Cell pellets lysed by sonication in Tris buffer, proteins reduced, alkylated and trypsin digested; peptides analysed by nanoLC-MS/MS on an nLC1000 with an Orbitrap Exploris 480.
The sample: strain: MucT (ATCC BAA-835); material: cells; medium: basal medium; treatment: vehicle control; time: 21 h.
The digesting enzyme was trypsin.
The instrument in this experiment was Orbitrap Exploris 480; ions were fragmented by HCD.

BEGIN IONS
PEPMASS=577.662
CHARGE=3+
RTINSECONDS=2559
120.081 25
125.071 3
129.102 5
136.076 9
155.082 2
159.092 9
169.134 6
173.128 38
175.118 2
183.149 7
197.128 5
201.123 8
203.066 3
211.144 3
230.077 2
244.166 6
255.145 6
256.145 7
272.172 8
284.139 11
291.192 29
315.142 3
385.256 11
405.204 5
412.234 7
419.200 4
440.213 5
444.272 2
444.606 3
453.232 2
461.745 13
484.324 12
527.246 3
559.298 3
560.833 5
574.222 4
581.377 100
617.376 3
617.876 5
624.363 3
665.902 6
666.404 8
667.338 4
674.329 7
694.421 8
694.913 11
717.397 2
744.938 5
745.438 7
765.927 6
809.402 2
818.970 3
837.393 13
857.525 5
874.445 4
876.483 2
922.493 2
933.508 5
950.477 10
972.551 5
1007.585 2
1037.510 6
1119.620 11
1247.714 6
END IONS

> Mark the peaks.
ion	m/z
y1 +R	175.118
y2 +P	272.172
y3 +I	385.256
y4 +V	484.324
y5 +P	581.377
y5 2+	291.192
y7 +YL	857.525
y8 +D	972.551
y9 +F	1119.620
y10 +K	1247.714
y10 2+	624.363
y11 2+ +W	717.397
y12 2+ +P	765.927
b2 +SL	201.123
b7	874.445
b8 +Y	1037.510
y2-NH3	255.145
a2	173.128
int(PV-CO)	169.134
int(LP-CO)	183.149
int(PV)	197.128
int(LP)	211.144
int(PW-CO)	256.145
int(PW)	284.139
int(PWK)	412.234
int(PWKFD)	674.329
int(PWKFDY)	837.393
F immonium	120.081
Y immonium	136.076
W immonium	159.092

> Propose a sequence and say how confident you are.
SLPWKFDYLPVIPR
Confidence: very high, 99%
Runners-up: none in contention

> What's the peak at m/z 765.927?
m/z 765.927, ion y12 2+, the last 12 residues (PWKFDYLPVIPR), charge 2+.